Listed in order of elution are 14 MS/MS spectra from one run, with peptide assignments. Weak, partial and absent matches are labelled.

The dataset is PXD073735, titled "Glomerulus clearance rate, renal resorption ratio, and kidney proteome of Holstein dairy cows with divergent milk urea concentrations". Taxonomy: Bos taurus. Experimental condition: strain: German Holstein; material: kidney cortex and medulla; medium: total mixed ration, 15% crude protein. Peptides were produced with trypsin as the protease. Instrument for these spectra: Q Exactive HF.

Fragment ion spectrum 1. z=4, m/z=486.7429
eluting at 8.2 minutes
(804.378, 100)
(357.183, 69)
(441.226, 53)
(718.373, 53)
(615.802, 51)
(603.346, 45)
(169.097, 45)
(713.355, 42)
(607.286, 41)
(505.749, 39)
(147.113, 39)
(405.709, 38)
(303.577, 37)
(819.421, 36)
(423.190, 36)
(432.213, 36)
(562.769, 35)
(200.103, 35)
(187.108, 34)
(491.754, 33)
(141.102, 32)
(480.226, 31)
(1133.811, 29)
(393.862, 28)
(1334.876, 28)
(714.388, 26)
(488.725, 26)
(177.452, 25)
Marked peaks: y1 +K 147.113, y5 603.346, y6 +D 718.373, y7 +T 819.421, y11++ 615.802, b6 713.355, b6++ 357.183, b7++ +P 405.709, b8++ +A 441.226, b9++ +E 505.749, b10++ +N 562.769, y11-NH3++ 607.286, int PA-CO 141.102, int PA 169.097, int AQ 200.103
Likeliest peptide: RKPDSEPAENTDEAQKK picked at isotope +1
How sure: 99%
PTMs: none
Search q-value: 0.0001
From protein: ADP-ribosylation factor GTPase-activating protein 3 (ARFGAP3, Q17R07)
Position in protein: 405-421
Order taken from the database: R1-E6, E13-K16

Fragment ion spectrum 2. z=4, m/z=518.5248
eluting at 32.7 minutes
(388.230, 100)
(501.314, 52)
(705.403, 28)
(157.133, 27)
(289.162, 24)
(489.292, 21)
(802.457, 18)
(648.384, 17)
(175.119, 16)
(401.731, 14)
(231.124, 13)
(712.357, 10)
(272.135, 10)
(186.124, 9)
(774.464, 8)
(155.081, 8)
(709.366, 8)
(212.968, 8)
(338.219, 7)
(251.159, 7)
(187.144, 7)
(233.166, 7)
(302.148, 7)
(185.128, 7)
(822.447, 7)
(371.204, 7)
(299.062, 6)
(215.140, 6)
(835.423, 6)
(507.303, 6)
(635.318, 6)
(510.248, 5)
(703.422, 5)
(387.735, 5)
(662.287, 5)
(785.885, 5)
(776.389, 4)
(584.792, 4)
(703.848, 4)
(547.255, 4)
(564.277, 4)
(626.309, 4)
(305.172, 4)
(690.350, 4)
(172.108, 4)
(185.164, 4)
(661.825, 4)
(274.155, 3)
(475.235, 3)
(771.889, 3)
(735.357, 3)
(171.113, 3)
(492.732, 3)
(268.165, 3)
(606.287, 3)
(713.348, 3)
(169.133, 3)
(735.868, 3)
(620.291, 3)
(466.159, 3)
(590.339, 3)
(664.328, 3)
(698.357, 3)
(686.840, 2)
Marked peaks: y1 +R 175.119, y2 +N 289.162, y3 +V 388.230, y4 +I 501.314, y4++ 251.159, y5 +F 648.384, y6 +G 705.403, y7 +P 802.457, y7++ 401.731, b2 +AL 185.128, b5 +GKH 507.303, b7 +PV 703.422, b8 +A 774.464, b8++ 387.735, b11++ +C[+47.9847]KD 584.792, b12++ +T 635.318, b14++ +PG 712.357, b14+++ 475.235, b15++ +F 785.885, y2-NH3 272.135, y3-NH3 371.204, b5-H2O 489.292, b12-H2O++ 626.309, a2 157.133, int PG 155.081, int LG 171.113, int GK 186.124, int PVA 268.165, int PGF 302.148, int AC[+47.9847]KD 466.159, int PVAC[+47.9847]K 547.255
Likeliest peptide: ALGKHPVAC[+47.9847]KDTPGFIVNR
How sure: 75%

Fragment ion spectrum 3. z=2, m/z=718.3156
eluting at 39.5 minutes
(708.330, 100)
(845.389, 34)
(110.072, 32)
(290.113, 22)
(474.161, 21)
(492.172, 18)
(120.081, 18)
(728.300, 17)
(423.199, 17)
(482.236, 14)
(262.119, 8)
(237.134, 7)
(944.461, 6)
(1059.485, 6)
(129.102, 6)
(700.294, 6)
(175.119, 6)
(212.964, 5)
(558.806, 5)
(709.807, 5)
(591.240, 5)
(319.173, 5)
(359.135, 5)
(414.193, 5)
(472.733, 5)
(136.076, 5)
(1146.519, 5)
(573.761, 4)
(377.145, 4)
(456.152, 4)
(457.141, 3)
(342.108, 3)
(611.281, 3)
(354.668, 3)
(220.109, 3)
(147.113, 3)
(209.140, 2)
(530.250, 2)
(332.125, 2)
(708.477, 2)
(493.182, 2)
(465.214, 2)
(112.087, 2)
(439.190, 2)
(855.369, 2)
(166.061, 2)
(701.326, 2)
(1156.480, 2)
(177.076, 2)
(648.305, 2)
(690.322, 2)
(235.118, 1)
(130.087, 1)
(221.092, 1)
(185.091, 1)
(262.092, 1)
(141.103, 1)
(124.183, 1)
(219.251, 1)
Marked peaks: y1 +R 175.119, y3 +GS 319.173, y4 +Y 482.236, y5 +E 611.281, y6 +P 708.330, y6++ 354.668, y7 +H 845.389, y7++ 423.199, y8 +V 944.461, y8++ 472.733, y9 +D 1059.485, y9++ 530.250, y10 +S 1146.519, y10++ 573.761, b2 +[+27.9949]-NF 290.113, b3 +S 377.145, b4 +D 492.172, b5 +V 591.240, b6 +H 728.300, y4-NH3 465.214, y6-H2O 690.322, y7-H2O++ 414.193, b3-H2O 359.135, b4-H2O 474.161, b10-H2O 1156.480, a2 262.119, precursor-NH3++ 709.807, int VH-CO 209.140, int YG 221.092, int HP 235.118, int VH 237.134, int SDVH 439.190, imm(H) 110.072, imm(R-NH3) 112.087, imm(F) 120.081, imm(Y) 136.076
Likeliest peptide: [+27.9949]-NFSDVHPEYGSR
How sure: 90%
PTMs: formylation on the N-terminus
Precursor error: +0.2 ppm
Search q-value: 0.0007
From protein: Catalase (CAT, P00432)
Position in protein: 481-492
Order taken from the database: N1-F2, G10-S11

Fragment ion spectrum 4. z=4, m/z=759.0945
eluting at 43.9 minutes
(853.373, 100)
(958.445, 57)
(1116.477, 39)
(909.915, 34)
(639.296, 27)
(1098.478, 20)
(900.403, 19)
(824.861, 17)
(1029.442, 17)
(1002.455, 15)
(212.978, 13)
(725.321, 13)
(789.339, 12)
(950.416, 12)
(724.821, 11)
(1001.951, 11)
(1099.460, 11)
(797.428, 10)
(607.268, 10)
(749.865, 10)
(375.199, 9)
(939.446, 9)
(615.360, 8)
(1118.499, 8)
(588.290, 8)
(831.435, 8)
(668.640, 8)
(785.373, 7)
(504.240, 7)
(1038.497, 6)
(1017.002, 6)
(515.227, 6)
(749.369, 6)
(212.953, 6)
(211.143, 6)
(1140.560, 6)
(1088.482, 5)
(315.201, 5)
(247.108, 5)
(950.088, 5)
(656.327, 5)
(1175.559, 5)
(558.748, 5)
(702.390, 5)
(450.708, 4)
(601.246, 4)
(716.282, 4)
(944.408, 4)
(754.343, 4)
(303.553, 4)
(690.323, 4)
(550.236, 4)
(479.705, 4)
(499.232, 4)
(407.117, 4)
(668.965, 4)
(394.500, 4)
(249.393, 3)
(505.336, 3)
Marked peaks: y3 +AER 375.199, y4 +E 504.240, y5 +W 690.323, y12++ 724.821, y13++ +E 789.339, y14++ +A 824.861, y14+++ 550.236, y15++ +G 853.373, y16++ +L 909.915, y17++ +P 958.445, y17+++ 639.296, y18++ +S 1001.951, b6 656.327, b7 +E 785.373, b8 +D 900.403, b8++ 450.708, b9 +E 1029.442, b9++ 515.227, b10 +S 1116.477, b10++ 558.748, b11++ +P 607.268, b10-H2O 1098.478, b10-NH3 1099.460, a10 1088.482, precursor-NH3++++ 754.343, int PL 211.143, y12++ isotope 725.321, y18++ isotope 1002.455
Likeliest peptide: ALGREEEDESPLGAEGRGEEETWEAER picked at isotope +2
How sure: 99%
PTMs: none
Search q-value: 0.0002
From protein: Paralemmin 3 (PALM3, A0A3Q1LZW1)
Position in protein: 381-407
Order taken from the database: A1-E6, G16-T22, A25-R27

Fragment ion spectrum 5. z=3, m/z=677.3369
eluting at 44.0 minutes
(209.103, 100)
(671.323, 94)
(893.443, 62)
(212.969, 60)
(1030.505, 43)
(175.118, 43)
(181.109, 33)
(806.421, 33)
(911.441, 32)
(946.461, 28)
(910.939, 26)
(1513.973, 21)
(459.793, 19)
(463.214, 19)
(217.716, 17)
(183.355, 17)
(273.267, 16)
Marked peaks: y1 +R 175.118, y6 806.421, y7 +S 893.443, y8 +H 1030.505, y15++ 910.939, y16++ +A 946.461, b2 +HA 209.103, b6 671.323, a2 181.109, int GYLE 463.214, y15++ isotope 911.441
Likeliest peptide: HAGYLEISQHSQEFLNR picked at isotope +1
How sure: 90%
PTMs: none
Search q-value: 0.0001
From protein: tRNA methyltransferase 10 homolog C (TRMT10C, Q2KI45)
Position in protein: 383-399
Order taken from the database: G3-E6, I7-Q9, Q12-N16

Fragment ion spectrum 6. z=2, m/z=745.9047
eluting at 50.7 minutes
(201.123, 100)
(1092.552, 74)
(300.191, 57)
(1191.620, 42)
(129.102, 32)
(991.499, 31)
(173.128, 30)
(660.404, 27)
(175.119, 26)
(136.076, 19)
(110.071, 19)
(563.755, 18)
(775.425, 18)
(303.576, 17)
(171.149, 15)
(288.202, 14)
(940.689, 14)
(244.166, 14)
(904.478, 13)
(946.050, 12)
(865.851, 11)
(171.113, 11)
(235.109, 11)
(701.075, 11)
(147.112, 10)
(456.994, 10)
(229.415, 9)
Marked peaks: y1 +R 175.119, y2 +I 288.202, y6 660.404, y7 +D 775.425, y8 +E 904.478, y9 +S 991.499, y10 +T 1092.552, y11 +V 1191.620, b2 +SL 201.123, b3 +V 300.191, a2 173.128, int GI 171.113
Likeliest peptide: SLVVTSEDGITTIR
How sure: 99%
PTMs: none
Precursor error: -2.6 ppm
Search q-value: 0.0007
From protein: Enoyl-CoA delta isomerase 2 (ECI2, A0AAA9TZC7)
Position in protein: 140-153
Order taken from the database: S1-L2, G9-T12

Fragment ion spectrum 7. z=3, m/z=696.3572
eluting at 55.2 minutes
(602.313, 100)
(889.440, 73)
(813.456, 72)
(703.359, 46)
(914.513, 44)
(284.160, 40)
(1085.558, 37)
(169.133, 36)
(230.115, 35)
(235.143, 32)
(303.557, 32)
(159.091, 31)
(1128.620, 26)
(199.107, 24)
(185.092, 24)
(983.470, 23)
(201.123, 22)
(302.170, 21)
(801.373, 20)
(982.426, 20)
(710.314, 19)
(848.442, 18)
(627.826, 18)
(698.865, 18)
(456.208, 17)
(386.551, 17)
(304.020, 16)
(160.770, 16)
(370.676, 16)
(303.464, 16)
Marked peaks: y5 602.313, y6 +T 703.359, y7 +W 889.440, y9 +PV 1085.558, b3 +TTV 302.170, b8 801.373, b2-H2O 185.092, b3-H2O 284.160, b10-H2O 983.470, int TP 199.107, int TV 201.123, int TQ 230.115, int PTQE 456.208, imm(W) 159.091
Likeliest peptide: TTVVNDNGLSPVWTPTQEK picked at isotope +1
How sure: 90%
PTMs: none
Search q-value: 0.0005
From protein: 1-phosphatidylinositol 4,5-bisphosphate phosphodiesterase gamma (PLCG2, A0AAA9S613)
Position in protein: 1156-1174
Order taken from the database: T1-V3, V4-G8, L9-S10, P11-V12, P15-K19

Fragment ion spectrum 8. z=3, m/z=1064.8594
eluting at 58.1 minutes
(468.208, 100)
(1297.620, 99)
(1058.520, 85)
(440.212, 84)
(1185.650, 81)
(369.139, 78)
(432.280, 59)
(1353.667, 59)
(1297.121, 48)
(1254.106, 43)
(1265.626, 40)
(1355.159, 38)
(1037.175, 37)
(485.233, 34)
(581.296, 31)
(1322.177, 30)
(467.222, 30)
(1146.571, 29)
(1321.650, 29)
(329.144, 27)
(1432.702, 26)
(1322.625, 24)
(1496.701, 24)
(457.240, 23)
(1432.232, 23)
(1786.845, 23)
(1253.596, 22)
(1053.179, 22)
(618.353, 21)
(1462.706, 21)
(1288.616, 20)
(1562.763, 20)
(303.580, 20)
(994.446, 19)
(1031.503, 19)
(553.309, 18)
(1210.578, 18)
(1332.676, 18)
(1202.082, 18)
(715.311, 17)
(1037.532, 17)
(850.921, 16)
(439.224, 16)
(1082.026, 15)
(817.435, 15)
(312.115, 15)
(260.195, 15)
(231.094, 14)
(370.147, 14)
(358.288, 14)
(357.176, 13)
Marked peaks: y2 +IK 260.195, y4 +AT 432.280, y8 817.435, y12 1185.650, y13 +M[+15.9949] 1332.676, y15 +TE 1562.763, y17 +SH 1786.845, y23++ 1253.596, y24++ +S 1297.121, y25++ +L 1353.667, b3 +QAE 329.144, b5 +GV 485.233, b25++ 1322.625, y24-NH3++ 1288.616, b3-NH3 312.115, b4-NH3 369.139, b5-H2O 467.222, b5-NH3 468.208, b6-NH3 581.296, b18-H2O++ 994.446, a5 457.240, precursor-NH3+++ 1058.520, int TE 231.094, int AEGV 357.176, int LSHT 439.224, y23++ isotope 1254.106, y24++ isotope 1297.620
Likeliest peptide: QAEGVLSSQEYVLSHTEM[+15.9949]PGTLQAADATIK picked at isotope +2
How sure: 90%
PTMs: oxidation on M18
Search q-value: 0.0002
From protein: Spectrin beta chain (SPTBN2, A0AAA9TLS4)
Position in protein: 1211-1240
Order taken from the database: Q1-E3, G4-V5, S8-L13, S14-H15, T16-E17, P19-L22, Q23-A25, A27-T28, I29-K30

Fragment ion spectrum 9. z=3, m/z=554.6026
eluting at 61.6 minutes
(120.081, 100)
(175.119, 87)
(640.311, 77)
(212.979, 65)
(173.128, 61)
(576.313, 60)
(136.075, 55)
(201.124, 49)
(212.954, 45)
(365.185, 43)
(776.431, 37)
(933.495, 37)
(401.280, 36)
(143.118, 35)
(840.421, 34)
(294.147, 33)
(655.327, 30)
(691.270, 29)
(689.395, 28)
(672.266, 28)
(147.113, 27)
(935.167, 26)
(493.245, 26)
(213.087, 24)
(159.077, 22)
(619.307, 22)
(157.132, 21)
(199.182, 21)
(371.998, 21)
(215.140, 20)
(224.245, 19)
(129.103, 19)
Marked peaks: y1 +K 147.113, y2 +M[+15.9949] 294.147, y3 +A 365.185, y4 +Q 493.245, y5 +F 640.311, y7 +SL 840.421, b2 +DP 213.087, y1-H2O 129.103, y5-CH4SO 576.313, y6-CH4SO 689.395, y7-CH4SO 776.431, imm(F) 120.081, imm(Y) 136.075
Likeliest peptide: DPYSGSTISLFQAM[+15.9949]K picked at isotope +1
How sure: 99%
PTMs: oxidation on M14
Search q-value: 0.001
From protein: Plectin (PLEC, A0A3Q1MRS3)
Position in protein: 3603-3617
Order taken from the database: D1-P2, Y3-I8, S9-L10

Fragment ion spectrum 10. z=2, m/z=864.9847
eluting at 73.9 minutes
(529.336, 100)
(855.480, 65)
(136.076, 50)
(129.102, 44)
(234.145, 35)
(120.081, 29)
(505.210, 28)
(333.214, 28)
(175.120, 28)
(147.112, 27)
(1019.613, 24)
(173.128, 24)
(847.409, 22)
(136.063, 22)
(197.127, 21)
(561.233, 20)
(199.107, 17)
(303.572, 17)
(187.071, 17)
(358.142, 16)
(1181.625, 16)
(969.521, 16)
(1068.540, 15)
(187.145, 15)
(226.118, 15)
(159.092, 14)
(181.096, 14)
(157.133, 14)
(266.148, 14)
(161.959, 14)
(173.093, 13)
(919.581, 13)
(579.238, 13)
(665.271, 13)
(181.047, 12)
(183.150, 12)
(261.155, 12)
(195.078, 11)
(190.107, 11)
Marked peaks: y1 +K 147.112, y2 +S 234.145, y3 +V 333.214, y5 +PV 529.336, y9 1019.613, b2 +QP 226.118, y1-H2O 129.102, b6-NH3 579.238, b10-H2O 1068.540, b11-H2O 1181.625, precursor-H2O++ 855.480, int EG 187.071, int PV 197.127, imm(Y) 136.076
Likeliest peptide: QPEGPSLTYLLPVVSK picked at isotope +1
How sure: 90%
PTMs: none
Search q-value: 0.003
Order taken from the database: Q1-P2, E3-L7, T8-L11, P12-V13

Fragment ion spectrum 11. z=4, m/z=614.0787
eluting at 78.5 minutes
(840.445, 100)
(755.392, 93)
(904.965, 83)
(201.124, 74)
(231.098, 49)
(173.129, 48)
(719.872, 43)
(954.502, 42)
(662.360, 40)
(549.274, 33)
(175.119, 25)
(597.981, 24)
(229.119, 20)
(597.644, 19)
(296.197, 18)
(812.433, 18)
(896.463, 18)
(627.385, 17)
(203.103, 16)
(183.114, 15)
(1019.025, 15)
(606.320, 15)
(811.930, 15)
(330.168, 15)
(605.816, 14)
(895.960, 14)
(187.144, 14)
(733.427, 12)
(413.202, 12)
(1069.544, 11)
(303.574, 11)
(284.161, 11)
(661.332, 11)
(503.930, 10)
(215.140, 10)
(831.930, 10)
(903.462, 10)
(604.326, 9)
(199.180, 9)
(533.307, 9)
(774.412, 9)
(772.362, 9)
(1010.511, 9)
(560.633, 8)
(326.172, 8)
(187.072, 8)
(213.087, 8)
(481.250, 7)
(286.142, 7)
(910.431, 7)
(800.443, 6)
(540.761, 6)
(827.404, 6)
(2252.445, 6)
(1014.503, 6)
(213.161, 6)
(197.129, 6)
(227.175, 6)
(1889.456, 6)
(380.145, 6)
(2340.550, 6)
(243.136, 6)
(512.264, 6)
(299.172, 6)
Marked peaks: y1 +R 175.119, y9++ 549.274, y10++ +I 605.816, y11++ +L 662.360, y12++ +D 719.872, y13++ +A 755.392, y13+++ 503.930, y14++ +L 811.930, y15++ +G 840.445, y15+++ 560.633, y16++ +E 904.965, y17++ +V 954.502, y18++ +E 1019.025, y19++ +T 1069.544, b2 +LS 201.124, y9-NH3++ 540.761, y15-NH3++ 831.930, y16-H2O++ 895.960, y18-NH3++ 1010.511, b2-H2O 183.114, b3-H2O 296.197, a2 173.129, int EG 187.072, int LT-CO 187.144, int LT-H2O 197.129, int LI-CO 199.180, int TE-CO 203.103, int TE-H2O 213.087, int LT 215.140, int LI 227.175, int EV 229.119, int TE 231.098, int VEG 286.142, int TEV 330.168, y10++ isotope 606.320, y14++ isotope 812.433, y16-H2O++ isotope 896.463
Likeliest peptide: LSLTEVEGLADLIHAETEAQRR picked at isotope +2
How sure: 99%
PTMs: none
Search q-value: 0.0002
From protein: 5-taurinomethyluridine-[tRNA] synthase subunit GTPB3, mitochondrial (GTPBP3, E1BH64)
Position in protein: 236-257
Order taken from the database: L1-S2, H14-R21

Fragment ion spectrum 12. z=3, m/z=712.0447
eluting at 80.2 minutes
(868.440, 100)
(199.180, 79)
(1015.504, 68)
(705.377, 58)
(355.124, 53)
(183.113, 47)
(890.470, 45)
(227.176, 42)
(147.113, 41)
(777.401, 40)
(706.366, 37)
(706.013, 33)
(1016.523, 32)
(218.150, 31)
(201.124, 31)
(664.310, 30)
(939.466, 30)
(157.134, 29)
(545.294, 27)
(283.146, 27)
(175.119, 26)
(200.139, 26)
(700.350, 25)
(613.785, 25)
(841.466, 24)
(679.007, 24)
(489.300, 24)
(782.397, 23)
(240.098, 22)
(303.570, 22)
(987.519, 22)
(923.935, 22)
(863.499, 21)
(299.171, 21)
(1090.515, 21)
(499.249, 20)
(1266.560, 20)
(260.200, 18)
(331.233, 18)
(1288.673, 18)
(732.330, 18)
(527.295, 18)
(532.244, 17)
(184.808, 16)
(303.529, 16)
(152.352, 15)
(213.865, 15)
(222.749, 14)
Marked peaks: y1 +K 147.113, y2 +A 218.150, y3 +I 331.233, y5 +SA 489.300, y7 +TD 705.377, y8 +Y 868.440, y9 +F 1015.504, b2 +IL 227.176, b6 545.294, y2-H2O 200.139, y2-NH3 201.124, y9-H2O++ 499.249, b10-H2O 987.519, a2 199.180
Likeliest peptide: ILSSSGILSM[+15.9949]LFYTDSAIAK picked at isotope +1
How sure: 90%
PTMs: oxidation on M10
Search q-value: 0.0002
From protein: Neuropilin (NRP1, E1BMX5)
Position in protein: 236-255
Order taken from the database: S3-G6, I7-L11, T14-D15, S16-A17

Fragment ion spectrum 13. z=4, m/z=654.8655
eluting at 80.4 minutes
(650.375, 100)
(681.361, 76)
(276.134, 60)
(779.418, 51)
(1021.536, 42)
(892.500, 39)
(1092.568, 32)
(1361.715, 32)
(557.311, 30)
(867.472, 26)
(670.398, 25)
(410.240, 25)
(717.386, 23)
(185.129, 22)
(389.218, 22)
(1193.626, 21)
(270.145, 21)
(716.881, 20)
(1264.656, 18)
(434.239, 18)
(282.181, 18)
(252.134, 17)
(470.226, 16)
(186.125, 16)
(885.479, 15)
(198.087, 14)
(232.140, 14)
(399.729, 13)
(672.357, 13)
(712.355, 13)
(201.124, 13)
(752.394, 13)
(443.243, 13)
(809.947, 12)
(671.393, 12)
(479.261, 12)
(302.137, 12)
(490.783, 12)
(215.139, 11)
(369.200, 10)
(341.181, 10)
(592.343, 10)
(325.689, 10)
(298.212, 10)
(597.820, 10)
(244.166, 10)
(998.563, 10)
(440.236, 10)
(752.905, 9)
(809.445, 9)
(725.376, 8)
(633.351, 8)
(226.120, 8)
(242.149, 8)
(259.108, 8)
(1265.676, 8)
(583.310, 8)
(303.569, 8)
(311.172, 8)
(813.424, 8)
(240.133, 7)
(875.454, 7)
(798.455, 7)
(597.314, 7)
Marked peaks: y2 +GR 232.140, y3 +H 369.200, y4 +A 440.236, y6 +PL 650.375, y6++ 325.689, y7 +E 779.418, y8 +L 892.500, y9 +E 1021.536, y9+++ 341.181, y10 +A 1092.568, y11 +T 1193.626, y11++ 597.314, y12 +A 1264.656, y13 +P 1361.715, y13++ 681.361, y14++ +A 716.881, y15++ +A 752.394, b2 +FQ 276.134, b3 +L 389.218, b5 +PA 557.311, b6 +L 670.398, b7 +Q 798.455, b8 +S 885.479, b9 +I 998.563, y6-NH3 633.351, y13-H2O++ 672.357, b2-NH3 259.108, b8-H2O 867.472, int AL 185.129, int SI 201.124, int AAP 240.133, int QL 242.149, int PAT-H2O 252.134, int PAT 270.145, int LPA 282.181, int ILA 298.212, int TAE 302.137, int AAPA 311.172, int QLPA 410.240, int PATAE 470.226, int PATAEL 583.310, y11++ isotope 597.820, y14++ isotope 717.386
Likeliest peptide: FQLPALQSILAAPATAELEPLAHGR picked at isotope +2
How sure: 99%
PTMs: none
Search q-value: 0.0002
From protein: Glutamine-dependent NAD(+) synthetase (NADSYN1, Q3ZBF0)
Position in protein: 558-582
Order taken from the database: F1-Q2, P4-A5, P20-L21, G24-R25

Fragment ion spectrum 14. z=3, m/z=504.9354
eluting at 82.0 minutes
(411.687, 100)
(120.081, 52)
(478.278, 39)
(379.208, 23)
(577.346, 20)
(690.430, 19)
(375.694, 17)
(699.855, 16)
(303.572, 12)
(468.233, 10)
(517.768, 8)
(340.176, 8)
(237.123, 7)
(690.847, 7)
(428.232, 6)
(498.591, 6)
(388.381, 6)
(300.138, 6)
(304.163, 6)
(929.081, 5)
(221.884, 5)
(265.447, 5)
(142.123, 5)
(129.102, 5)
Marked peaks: y8++ 517.768, y11++ +HNL 699.855, b4 478.278, y11-H2O++ 690.847, precursor-H2O+++ 498.591
Likeliest peptide: LHNLYPTPRC[+71.0371]AR picked at isotope +1
How sure: 30%